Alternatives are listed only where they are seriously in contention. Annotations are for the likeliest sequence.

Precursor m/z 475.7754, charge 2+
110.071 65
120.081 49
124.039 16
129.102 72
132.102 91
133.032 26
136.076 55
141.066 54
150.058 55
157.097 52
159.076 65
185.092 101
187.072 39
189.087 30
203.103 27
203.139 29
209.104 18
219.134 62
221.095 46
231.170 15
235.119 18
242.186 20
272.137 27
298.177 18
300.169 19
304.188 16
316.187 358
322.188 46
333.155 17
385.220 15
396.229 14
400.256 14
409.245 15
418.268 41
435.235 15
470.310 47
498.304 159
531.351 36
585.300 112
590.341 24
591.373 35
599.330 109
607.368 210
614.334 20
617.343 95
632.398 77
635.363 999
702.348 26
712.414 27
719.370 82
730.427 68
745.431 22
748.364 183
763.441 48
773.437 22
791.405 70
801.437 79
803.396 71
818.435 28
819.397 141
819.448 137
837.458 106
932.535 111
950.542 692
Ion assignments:
132.10  y1 +L
219.13  y2 +S
316.19  y3 +P
272.14  b2 +RD
385.22  b3 +L
498.30  b4 +L
635.36  b5 +H
819.45  b7 +PS
298.18  y3-H2O
435.24  y4-H2O
801.44  b7-H2O
470.31  a4
607.37  a5
950.54  p
110.07  immonium H
Best match: RDLLHPSL (very high)
Calculated monoisotopic mass: 949.5345 Da; Matched intensity: 54%; Backbone bonds with an ion: 6 of 7; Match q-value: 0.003; From protein: Ribosomal protein eS27-like (RPS27L, Q71UM5); Neutral mass: 949.536 Da
Probably mixed in: GEMTLKSAL (2+), giving b2 187.07, y2 203.14, y4 418.27, y5 531.35, y6 632.40, y7 763.44

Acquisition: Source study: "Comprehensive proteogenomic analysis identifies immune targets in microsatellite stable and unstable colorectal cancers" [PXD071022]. Species: Homo sapiens. Sample conditions: material: primary tumor tissue (large intestine); clinical group: colorectal adenocarcinoma; extract: HLA class I peptides (W6/32 immunoprecipitation). Peptides analyzed as is, no protease digest. Mass spectrometer used: Orbitrap Ascend.